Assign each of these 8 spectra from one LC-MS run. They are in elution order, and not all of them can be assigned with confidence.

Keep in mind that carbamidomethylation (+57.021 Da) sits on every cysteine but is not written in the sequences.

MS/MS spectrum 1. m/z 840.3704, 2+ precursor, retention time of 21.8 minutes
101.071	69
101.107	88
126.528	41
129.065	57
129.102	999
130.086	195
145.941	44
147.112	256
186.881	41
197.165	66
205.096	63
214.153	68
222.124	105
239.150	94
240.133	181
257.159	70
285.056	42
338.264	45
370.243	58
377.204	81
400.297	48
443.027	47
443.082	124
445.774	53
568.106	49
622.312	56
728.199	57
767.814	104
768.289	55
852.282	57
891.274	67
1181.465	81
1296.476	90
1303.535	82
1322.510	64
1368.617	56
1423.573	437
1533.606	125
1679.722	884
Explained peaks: 101.07: immonium Q; 101.11: a1; 129.10: y1-18; 130.09: y1-17; 147.11: y1; 239.15: b2-18; 240.13: b2-17; 257.16: b2; 370.24: b3; 377.20: y3; 767.81: y13-17^2+; 1181.47: y10; 1303.54: b11; 1423.57: y12; 1533.61: b13; 1679.72: prec
Match: KQIENSSSEYDTEK with a sodium ion in place of a proton (+21.982 Da) (unlocalised)
Confidence in the match: 40%

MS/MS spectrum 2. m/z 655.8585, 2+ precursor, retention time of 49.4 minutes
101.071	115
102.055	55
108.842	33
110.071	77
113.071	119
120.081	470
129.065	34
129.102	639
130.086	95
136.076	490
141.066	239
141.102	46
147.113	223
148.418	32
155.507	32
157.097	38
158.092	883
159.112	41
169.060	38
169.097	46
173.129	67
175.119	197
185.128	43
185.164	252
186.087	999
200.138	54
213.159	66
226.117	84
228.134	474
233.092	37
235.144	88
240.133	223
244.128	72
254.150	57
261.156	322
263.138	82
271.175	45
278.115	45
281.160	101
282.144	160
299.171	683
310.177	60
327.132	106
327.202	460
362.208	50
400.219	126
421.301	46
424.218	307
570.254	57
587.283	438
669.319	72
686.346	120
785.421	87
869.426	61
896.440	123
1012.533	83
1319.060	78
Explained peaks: 101.07: immonium Q; 129.10: y1-18; 130.09: y1-17; 136.08: immonium Y; 147.11: y1; 158.09: a2; 169.06: b2-17; 185.13: AI internal; 185.16: IV-28 internal; 186.09: b2; 200.14: VQ-28 internal; 213.16: IV internal; 228.13: VQ internal; 235.14: VY-28 internal; 244.13: y2-17; 261.16: y2; 263.14: VY internal; 271.18: a3; 278.12: YN internal; 281.16: b3-18; 282.14: b3-17; 299.17: b3; 327.13: YY internal; 327.20: VQV internal; 362.21: VVY internal; 424.22: y3; 570.25: y4-17; 587.28: y4; 669.32: y5-17; 686.35: y5; 785.42: y6; 896.44: y7-17; 1012.53: y8
Match: NAIVQVVYYNK
Confidence in the match: 99%
Formula: C61H95N15O17
Intensity explained: 77%

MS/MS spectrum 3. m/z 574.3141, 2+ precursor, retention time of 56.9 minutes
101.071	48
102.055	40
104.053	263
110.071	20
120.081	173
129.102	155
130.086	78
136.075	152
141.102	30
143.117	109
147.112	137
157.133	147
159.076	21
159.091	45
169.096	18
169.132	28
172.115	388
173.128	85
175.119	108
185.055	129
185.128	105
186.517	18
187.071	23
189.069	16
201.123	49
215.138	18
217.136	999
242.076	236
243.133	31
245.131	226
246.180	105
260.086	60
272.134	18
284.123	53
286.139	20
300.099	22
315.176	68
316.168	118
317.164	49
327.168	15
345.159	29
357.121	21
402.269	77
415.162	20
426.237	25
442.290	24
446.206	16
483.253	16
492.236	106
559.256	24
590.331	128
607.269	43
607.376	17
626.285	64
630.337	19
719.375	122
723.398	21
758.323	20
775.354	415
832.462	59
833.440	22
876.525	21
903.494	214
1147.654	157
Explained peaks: 102.06: immonium E; 104.05: immonium M; 129.10: y1-18; 130.09: y1-17; 147.11: y1; 157.13: IA-28 internal; 159.08: EG-28 internal; 185.13: IA internal; 187.07: EG internal; 189.07: GM internal; 215.14: LE-28 internal; 217.14: a2; 243.13: LE internal; 245.13: b2; 246.18: y2; 316.17: b3; 345.16: GMGV internal; 402.27: y4; 590.33: y6; 719.38: y7; 832.46: y8; 903.49: y9
Match: MIALEGMGVVK
Confidence in the match: 99%
Formula: C50H90N12O14S2
Intensity explained: 51%

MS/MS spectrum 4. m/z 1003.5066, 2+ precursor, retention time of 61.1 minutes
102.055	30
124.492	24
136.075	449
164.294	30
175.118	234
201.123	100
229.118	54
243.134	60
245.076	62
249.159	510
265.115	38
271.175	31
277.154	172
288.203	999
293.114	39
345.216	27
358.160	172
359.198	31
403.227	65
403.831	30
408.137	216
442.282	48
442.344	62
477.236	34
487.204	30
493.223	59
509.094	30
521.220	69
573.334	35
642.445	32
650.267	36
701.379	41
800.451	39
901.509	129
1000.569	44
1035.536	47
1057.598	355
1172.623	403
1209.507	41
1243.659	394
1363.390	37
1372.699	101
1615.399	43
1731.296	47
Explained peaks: 102.06: immonium E; 136.08: immonium Y; 175.12: y1; 201.12: VT internal; 229.12: DL internal; 243.13: LE internal; 245.08: ED internal; 249.16: a2; 265.12: YE-28 internal; 271.18: y2-17; 277.15: b2; 288.20: y2; 293.11: YE internal; 358.16: EDL internal; 403.23: y3; 408.14: YED internal; 487.20: EDLE internal; 521.22: b4; 573.33: y5; 800.45: y7; 901.51: y8; 1000.57: y9; 1057.60: y10; 1172.62: y11; 1243.66: y12; 1372.70: y13
Match: IYEDLEAN[Deamidated]GVTVQAVDIR
Confidence in the match: 99%
Formula: C87H140N22O32
Intensity explained: 87%

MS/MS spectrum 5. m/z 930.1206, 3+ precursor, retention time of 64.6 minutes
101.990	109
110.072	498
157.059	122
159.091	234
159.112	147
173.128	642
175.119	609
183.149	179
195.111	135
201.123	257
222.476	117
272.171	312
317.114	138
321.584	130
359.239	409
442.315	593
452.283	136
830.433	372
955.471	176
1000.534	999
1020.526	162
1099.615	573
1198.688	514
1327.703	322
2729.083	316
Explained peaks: 110.07: immonium H; 159.11: a2; 175.12: y1; 359.24: y3; 830.43: y7; 1000.53: y9; 1099.62: y10; 1198.69: y11; 1327.70: y12
Match: VSSGSSM[Oxidation]VQDDLTHEVVAVNIEDAIR via the M+1 peak
Confidence in the match: 90%
Formula: C115H191N33O45S
Intensity explained: 54%

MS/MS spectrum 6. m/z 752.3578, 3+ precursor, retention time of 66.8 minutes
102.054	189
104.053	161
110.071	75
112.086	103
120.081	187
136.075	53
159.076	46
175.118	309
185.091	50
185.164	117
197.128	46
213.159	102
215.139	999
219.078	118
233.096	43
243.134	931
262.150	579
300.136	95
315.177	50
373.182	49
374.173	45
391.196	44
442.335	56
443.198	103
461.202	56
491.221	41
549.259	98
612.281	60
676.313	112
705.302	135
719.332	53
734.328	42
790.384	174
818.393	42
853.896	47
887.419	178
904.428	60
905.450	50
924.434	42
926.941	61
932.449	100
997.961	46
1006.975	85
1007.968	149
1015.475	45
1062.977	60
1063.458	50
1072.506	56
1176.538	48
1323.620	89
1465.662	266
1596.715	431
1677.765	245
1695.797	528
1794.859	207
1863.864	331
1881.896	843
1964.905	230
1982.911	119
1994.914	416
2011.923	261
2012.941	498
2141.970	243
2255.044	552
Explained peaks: 102.05: immonium E; 104.05: immonium M; 112.09: immonium R-17; 159.08: AS internal; 175.12: y1; 215.14: a2; 219.08: MS internal; 243.13: b2; 262.15: y2; 373.18: y3-18; 374.17: b3; 391.20: y3; 443.20: b4-18; 461.20: b4; 549.26: y5; 705.30: y13-17^2+; 887.42: y8-17; 932.45: y18-18^2+; 997.96: y19-18^2+; 1006.98: y19^2+; 1062.98: y20-17^2+; 1465.66: b14; 1596.72: y15; 1677.77: y16-18; 1695.80: y16; 1794.86: y17; 1863.86: y18-18; 1881.90: y18; 1994.91: y19-18; 2012.94: y19; 2141.97: y20; 2255.04: prec
Match: LEMSVVGINVAAENLQASESR with a calcium ion in place of two protons (+37.947 Da); the site is not settled
Confidence in the match: 90%

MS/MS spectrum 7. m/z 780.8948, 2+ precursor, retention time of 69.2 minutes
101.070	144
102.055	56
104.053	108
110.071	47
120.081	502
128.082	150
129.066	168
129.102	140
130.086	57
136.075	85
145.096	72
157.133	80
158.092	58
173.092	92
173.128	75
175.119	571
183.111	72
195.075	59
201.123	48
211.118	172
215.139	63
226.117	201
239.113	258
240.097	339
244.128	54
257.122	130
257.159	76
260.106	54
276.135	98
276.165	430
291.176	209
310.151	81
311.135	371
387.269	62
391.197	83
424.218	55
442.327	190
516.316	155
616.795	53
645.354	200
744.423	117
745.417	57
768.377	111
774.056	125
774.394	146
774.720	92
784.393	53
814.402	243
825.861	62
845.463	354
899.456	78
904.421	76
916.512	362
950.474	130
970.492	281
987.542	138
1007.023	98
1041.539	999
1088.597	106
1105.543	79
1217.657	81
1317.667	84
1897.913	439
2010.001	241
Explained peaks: 101.07: immonium Q; 120.08: immonium F; 136.08: immonium Y; 158.09: y1-17; 175.12: y1; 226.12: b3-18; 244.13: b3; 257.12: QAG internal; 276.17: y2; 391.20: b4; 424.22: LYF internal; 814.40: y6; 970.49: y8; 1041.54: y9
Match: GSVFQAGVLYFDTR via the M+1 peak
Confidence in the match: 99%
Formula: C72H106N18O21
Intensity explained: 37%

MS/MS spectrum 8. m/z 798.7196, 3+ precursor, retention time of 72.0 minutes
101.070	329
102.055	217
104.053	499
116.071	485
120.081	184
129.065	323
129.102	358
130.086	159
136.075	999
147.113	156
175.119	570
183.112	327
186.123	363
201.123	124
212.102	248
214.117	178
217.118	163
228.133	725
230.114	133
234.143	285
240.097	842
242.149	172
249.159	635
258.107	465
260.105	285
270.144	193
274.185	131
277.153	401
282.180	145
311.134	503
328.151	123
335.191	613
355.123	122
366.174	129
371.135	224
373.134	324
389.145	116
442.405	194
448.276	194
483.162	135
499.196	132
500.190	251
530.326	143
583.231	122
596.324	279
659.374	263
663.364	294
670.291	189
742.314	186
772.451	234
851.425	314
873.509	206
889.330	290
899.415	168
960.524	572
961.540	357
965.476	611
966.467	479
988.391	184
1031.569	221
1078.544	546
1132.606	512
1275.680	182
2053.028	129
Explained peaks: 101.07: immonium Q; 102.06: a1; 104.05: immonium M; 129.10: y1-18; 130.09: y1-17; 147.11: y1; 217.12: y2-17; 230.11: a2; 234.14: y2; 240.10: b2-18; 258.11: b2; 335.19: y3; 371.14: b3-18; 373.13: GGEE internal; 389.15: b3; 448.28: y4; 499.20: b4-18; 500.19: b4-17; 663.36: y6; 851.43: y8; 889.33: b8; 965.48: y9; 988.39: b9; 1078.54: y10
Match: EQMQGGEEVLNVINGMNTITSK via the M+2 peak
Confidence in the match: 85%
Lower-ranked matches: EQMQGGEEVLN[Deamidated]VINGMNTITSK via the M+1 peak - 10%
A deamidated peptide is hard to tell from a heavier isotope of the unmodified one.
Formula: C98H166N28O37S2
Intensity explained: 39%

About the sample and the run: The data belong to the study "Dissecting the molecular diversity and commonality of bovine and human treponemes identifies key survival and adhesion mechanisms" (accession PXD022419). Experimental condition: material: cell pellet. Peptides were generated by digestion with trypsin. MS instrument: Q Exactive.